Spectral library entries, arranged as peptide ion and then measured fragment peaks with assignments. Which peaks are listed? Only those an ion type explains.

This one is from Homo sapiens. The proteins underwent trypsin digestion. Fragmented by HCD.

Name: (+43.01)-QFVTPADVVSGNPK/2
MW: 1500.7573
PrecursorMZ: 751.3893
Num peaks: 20
101.072 19 Q immonium
120.081 38 F immonium
129.103 27 y1-H2O
130.087 8 y1-NH3
144.077 20 a1
147.114 14 y1
172.072 100 b1
183.113 11 internal VT-H2O
201.124 24 internal VT
244.166 13 y2
319.141 76 b2
348.194 12 internal FVT
418.210 19 b3
492.267 13 y10^2+
502.265 9 y5
519.261 11 b4
983.517 77 y10
1084.566 52 y11
1183.618 8 y12
1330.693 15 y13
Conf.: 99%

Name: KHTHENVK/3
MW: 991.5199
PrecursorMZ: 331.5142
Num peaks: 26
102.056 10 E immonium
110.072 100 H immonium
129.103 93 y1-H2O
130.087 49 y1-NH3
147.113 44 y1
211.120 7 internal HT-CO
239.114 30 internal HT
244.093 10 internal EN
246.182 10 y2
249.135 11 b2-NH3
267.110 7 internal HE
288.815 9 y7^3+
313.665 8 y5^2+
325.839 35 p-NH3^3+
360.224 13 y3
364.191 17 y6^2+
365.668 25 b6-NH3^2+
374.180 12 b6^2+
381.152 8 internal HEN
423.715 41 b7^2+
432.720 43 y7^2+
471.257 7 y4-H2O
482.202 8 internal THEN
489.267 18 y4
626.327 14 y5
727.373 11 y6
Conf.: 99%

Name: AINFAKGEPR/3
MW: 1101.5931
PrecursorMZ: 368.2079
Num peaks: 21
120.082 21 F immonium
157.135 100 a2
175.120 12 y1
185.130 19 b2
186.125 4 internal KG
200.141 4 internal AK
228.136 5 internal IN
234.125 39 internal NF-CO
255.146 5 y2-NH3
262.121 20 internal NF
272.174 78 y2
293.671 5 y5^2+
329.191 11 y6^2+
333.158 11 internal NFA
402.725 18 y7^2+
451.233 18 y8-NH3^2+
458.240 54 y4
459.747 48 y8^2+
516.291 23 y9^2+
586.336 38 y5
657.373 54 y6
Conf.: 99%

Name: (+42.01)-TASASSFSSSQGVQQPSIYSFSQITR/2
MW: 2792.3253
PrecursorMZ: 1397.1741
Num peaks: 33
120.081 5 F immonium
175.120 19 y1
197.093 11 b2-H2O
276.168 29 y2
284.125 40 b3-H2O
355.163 47 b4-H2O
373.172 40 b4
389.251 18 y3
442.195 13 b5-H2O
460.203 21 b5
517.313 14 y4
529.226 26 b6-H2O
547.235 5 b6
604.345 47 y5
676.296 64 b7-H2O
694.313 9 b7
751.415 11 y6
763.334 5 b8-H2O
781.344 22 b8
838.446 42 y7
850.363 13 b9-H2O
937.385 5 b10-H2O
1001.510 55 y8
1140.488 25 b12
1239.561 14 b13
1298.682 100 y11
1426.740 15 y12
1427.737 16 y12 13C
1495.671 6 b15
1496.673 9 b15 13C
1554.792 13 y13
1555.801 15 y13 13C
1710.899 5 y15
Conf.: 99%